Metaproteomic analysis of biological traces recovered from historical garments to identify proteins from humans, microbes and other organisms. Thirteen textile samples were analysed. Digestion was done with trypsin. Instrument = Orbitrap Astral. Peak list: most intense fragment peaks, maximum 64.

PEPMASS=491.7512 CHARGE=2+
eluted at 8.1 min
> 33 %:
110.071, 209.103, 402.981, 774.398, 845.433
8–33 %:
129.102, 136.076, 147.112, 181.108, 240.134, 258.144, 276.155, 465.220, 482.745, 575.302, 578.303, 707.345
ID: HAAQGLEEK
Confidence: very strong
Modified residues: none
Monoisotopic mass: 981.4880 Da
Cleavages seen: 7 of 8
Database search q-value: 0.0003
Fragment assignments: 147.112 = y1; 276.155 = y2; 575.302 = y5; 774.398 = y7; 845.433 = y8; 209.103 = b2; 465.220 = b5; 578.303 = b6; 707.345 = b7; 129.102 = y1-H2O; 258.144 = y2-H2O; 181.108 = a2; 482.745 = precursor-H2O++; 110.071 = imm. H